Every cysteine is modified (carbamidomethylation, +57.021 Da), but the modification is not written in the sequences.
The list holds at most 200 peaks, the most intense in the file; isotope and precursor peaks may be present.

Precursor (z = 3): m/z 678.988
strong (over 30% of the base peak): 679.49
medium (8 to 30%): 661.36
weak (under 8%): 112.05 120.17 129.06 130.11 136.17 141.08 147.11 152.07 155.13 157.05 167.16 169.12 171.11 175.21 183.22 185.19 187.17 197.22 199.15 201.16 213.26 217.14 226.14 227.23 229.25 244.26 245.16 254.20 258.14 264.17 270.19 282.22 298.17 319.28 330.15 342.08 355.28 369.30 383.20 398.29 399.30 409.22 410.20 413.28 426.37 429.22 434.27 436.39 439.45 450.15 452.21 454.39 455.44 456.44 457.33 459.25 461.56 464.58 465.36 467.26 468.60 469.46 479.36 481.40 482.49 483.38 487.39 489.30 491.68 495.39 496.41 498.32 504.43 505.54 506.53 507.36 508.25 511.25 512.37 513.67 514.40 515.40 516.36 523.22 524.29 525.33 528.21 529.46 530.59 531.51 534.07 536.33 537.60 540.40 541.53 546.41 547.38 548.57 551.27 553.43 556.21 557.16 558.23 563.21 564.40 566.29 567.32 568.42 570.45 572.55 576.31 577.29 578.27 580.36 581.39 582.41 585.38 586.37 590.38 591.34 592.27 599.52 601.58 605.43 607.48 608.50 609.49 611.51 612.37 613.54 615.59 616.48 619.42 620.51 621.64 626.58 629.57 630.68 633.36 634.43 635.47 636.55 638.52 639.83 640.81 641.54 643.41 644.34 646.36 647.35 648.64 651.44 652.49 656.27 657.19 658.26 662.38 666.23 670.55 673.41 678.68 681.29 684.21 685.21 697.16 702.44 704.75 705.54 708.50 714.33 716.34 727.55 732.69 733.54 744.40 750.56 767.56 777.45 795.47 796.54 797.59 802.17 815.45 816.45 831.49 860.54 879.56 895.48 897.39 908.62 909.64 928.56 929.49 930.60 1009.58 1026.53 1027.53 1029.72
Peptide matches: {"SPSGGAAGPLLTPSQS[Phospho]LDGSR": "55%", "SPSGGAAGPLLTPS[Phospho]QSLDGSR": "40%"}
These differ only in where the modification sits.
Protein's organism: Homo sapiens | Precursor neutral mass: 2033.942 Da
Annotation (first sequence): 661.36 is b15²⁺, 795.47 is b10, 928.56 is y9-H3PO4, 585.38 is b8, 185.19 is b2, 796.54 is b10 13C, 319.28 is y3, 564.40 is y10²⁺, 175.21 is y1, 547.38 is y5, 1026.53 is y9, 505.54 is b12²⁺, 673.41 is parent-H2O³⁺, 646.36 is parent-H3PO4³⁺, 434.27 is y4, 528.21 is b7, 908.62 is b11, 586.37 is b8 13C, 831.49 is y8-H3PO4, 714.33 is y6, 1009.58 is b12, 909.64 is b11 13C

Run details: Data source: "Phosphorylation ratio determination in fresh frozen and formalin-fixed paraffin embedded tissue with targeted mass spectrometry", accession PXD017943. The sample derives from Homo sapiens. Sample details: material: fresh frozen brain tissue; clinical group: normal brain. Recorded on Orbitrap Fusion Lumos. MS2 resolution: low (0.5 m/z tolerance).